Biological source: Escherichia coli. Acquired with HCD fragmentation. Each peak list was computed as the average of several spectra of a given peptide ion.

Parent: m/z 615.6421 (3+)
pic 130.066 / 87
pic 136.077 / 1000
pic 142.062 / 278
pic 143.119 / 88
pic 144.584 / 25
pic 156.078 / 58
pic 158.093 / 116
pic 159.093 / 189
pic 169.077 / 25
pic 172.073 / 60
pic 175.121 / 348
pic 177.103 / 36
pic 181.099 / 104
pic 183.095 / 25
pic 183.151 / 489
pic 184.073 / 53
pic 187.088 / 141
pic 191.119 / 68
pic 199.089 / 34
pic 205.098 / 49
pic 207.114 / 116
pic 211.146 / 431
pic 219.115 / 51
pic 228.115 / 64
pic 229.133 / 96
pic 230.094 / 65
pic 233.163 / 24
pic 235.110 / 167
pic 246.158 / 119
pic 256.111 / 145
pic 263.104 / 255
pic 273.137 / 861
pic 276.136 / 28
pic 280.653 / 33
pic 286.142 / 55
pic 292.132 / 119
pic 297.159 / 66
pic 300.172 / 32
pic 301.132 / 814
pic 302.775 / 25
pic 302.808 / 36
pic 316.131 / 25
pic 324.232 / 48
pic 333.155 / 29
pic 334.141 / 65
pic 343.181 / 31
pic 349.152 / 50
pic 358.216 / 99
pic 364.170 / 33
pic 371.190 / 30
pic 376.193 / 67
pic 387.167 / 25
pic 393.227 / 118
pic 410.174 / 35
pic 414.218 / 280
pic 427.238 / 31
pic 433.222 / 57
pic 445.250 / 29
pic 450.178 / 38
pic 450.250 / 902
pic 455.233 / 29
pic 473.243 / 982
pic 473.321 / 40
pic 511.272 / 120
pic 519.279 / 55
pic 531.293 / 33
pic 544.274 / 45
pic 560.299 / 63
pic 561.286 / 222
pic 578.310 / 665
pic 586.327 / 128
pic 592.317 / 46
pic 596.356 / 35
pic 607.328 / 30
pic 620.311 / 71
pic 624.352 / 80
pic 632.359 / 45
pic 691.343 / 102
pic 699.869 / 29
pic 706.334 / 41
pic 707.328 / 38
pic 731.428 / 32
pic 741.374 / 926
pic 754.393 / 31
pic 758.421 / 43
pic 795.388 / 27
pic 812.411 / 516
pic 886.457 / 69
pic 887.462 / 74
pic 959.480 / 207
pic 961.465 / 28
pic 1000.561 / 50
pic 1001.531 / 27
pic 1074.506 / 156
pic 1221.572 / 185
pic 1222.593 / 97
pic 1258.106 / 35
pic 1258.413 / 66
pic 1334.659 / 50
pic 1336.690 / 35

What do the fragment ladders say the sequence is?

A precursor at m/z 615.6421 with charge 3+ means a neutral mass of 1843.904 Da.

Reading the y ions from the C-terminus, with water plus a proton (19.018) as the start:
y1 175.121: +156.103 = R
y2 246.158: +71.037 = A
y3 393.227: +147.069 = F
y4 450.250: +57.023 = G
y5 578.310: +128.060 = Q
y6 741.374: +163.064 = Y
y7 812.411: +71.037 = A
y8 959.480: +147.069 = F
y9 1074.506: +115.026 = D
y10 1221.572: +147.066 = F
y11 1334.659: +113.087 = L/I
Interval from the last y ion to the full peptide (MH+): 510.25 = a stretch of undetermined residues

The b ions, taken from the N-terminus, build up from a proton (1.007):
b2 301.132: +300.125 = possibly H + Y, or N + W
b3 414.218: +113.086 = L/I
b4 511.272: +97.054 = P
b5 624.352: +113.080 = L/I
b7 886.457: +262.105 = possibly D + F

Combined: <300.125>LPLFDFAYQGFAR. These steps give only the mass of each gap. Each L may be isoleucine.

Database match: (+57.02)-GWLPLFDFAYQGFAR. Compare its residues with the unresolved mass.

300.125 Da is (+57.02)-GW, whose residues add up to 300.122.
The peptide's calculated mass is 1843.905 Da.

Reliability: very high
Peak labels: y1+ +R = 175.12, y2+ +A = 246.16, y3+ +F = 393.23, y4+ +G = 450.25, y5+ +Q = 578.31, y6+ +Y = 741.37, y6++ = 371.19, y7+ +A = 812.41, y8+ +F = 959.48, y9+ +D = 1074.51, y10+ +F = 1221.57, y11+ +L = 1334.66, b2+ +(+57.02)-GW = 301.13, b3+ +L = 414.22, b4+ +P = 511.27, b5+ +L = 624.35, b7+ +FD = 886.46, y1-NH3+ = 158.09, y2-NH3+ = 229.13, y4-NH3+ = 433.22, y5-NH3+ = 561.29, y7-NH3+ = 795.39, a2+ = 273.14, a5+ = 596.36, int. GF-CO = 177.10, int. LP-CO = 183.15, int. FA-CO = 191.12, int. GF = 205.10, int. AY-CO = 207.11, int. LP = 211.15, int. FA = 219.12, int. AY = 235.11, int. FD = 263.10, int. GFA = 276.14, int. YQ = 292.13, int. WL = 300.17, int. LPL = 324.23, int. QGF = 333.16, int. DFA = 334.14, int. YQG = 349.15, int. PLF = 358.22, int. LFD = 376.19, int. FDF = 410.17, int. PLFD = 473.24, int. PLFDF = 620.31, int. PLFDFA = 691.34, immonium Y = 136.08, immonium W = 159.09, b7+ M+1 = 887.46, y10+ M+1 = 1222.59